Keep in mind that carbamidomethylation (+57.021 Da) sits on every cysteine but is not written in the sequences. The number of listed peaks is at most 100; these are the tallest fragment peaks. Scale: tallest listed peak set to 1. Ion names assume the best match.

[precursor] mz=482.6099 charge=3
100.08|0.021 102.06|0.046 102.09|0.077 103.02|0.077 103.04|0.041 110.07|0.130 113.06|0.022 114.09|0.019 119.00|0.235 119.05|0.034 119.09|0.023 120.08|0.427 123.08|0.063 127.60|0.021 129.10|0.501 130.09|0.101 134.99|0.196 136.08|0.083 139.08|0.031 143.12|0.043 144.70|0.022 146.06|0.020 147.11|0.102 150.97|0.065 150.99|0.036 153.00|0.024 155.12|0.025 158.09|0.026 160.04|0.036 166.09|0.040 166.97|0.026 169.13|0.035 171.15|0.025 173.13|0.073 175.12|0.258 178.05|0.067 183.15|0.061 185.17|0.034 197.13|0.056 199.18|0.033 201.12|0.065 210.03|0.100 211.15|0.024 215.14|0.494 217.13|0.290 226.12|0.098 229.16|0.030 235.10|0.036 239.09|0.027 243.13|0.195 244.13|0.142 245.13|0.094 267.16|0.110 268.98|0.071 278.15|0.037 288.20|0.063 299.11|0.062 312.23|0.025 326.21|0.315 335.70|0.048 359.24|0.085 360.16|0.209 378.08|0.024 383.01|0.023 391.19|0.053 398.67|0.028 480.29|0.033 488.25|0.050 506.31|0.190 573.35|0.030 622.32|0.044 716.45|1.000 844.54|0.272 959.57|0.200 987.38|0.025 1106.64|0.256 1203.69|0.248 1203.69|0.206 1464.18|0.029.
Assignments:
102.06,immonium E
120.08,immonium F
158.09,y1-NH3+
175.12,y1+
215.14,a2+
217.13,int. PF-CO
243.13,b2+
244.13,int. DK
245.13,int. PF
288.20,y2+
359.24,y3+
360.16,int. PFD
480.29,y8++
506.31,y4+
716.45,y6+
844.54,y7+
959.57,y8+
1106.64,y9+
1203.69,y10+
Putative IDs: {"IEPFDKPLFALR": "99%"}
Formula: C70H108N16O17
Theoretical neutral mass: 1444.8078 Da
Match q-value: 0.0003
Source protein: Mitogen-activated protein kinase FUS3 (FUS3, P16892)

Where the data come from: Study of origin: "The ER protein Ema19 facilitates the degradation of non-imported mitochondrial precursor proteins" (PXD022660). The study's record names Chlamydomonas reinhardtii and Saccharomyces cerevisiae. Experimental condition: material: cell lysate; medium: full medium with 2% glucose; extract: GFP-Trap co-immunoprecipitation, on-bead tryptic digest. Enzyme used for proteolysis: trypsin. MS/MS acquired on Q Exactive HF. Where isotope peaks gave a fragment's charge, it was converted to its singly charged m/z.